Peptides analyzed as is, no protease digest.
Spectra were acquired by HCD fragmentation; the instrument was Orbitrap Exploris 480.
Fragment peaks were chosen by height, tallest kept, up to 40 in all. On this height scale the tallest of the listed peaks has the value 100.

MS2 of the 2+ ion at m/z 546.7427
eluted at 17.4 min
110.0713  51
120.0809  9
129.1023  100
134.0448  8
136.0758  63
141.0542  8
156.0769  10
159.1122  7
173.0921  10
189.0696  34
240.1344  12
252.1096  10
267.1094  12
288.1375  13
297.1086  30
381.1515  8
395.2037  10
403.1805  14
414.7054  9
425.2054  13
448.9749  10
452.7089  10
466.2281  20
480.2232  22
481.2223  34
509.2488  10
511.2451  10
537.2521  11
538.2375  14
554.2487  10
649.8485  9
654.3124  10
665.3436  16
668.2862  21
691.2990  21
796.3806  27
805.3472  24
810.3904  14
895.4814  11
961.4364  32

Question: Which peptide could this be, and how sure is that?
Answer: MGVNHEKYD - 99%

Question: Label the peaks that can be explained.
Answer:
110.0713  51 [immonium H]
120.0809  9 [unknown]
129.1023  100 [unknown]
134.0448  8 [y1]
136.0758  63 [immonium Y]
141.0542  8 [unknown]
156.0769  10 [unknown]
159.1122  7 [unknown]
173.0921  10 [unknown]
189.0696  34 [b2]
240.1344  12 [unknown]
252.1096  10 [internal NH]
267.1094  12 [internal HE]
288.1375  13 [b3]
297.1086  30 [y2]
381.1515  8 [internal NHE]
395.2037  10 [internal HEK]
403.1805  14 [y6++]
414.7054  9 [unknown]
425.2054  13 [y3]
448.9749  10 [unknown]
452.7089  10 [y7++]
466.2281  20 [unknown]
480.2232  22 [b8++]
481.2223  34 [y8++]
509.2488  10 [internal NHEK]
511.2451  10 [unknown]
537.2521  11 [unknown]
538.2375  14 [unknown]
554.2487  10 [y4]
649.8485  9 [unknown]
654.3124  10 [unknown]
665.3436  16 [unknown]
668.2862  21 [b6]
691.2990  21 [y5]
796.3806  27 [b7]
805.3472  24 [y6]
810.3904  14 [unknown]
895.4814  11 [unknown]
961.4364  32 [y8]

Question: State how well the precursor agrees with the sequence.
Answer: The deviation from the calculated m/z of 546.7426 is +0.2 ppm.

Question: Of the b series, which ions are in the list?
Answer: b2, b3, b6, b7 and b8.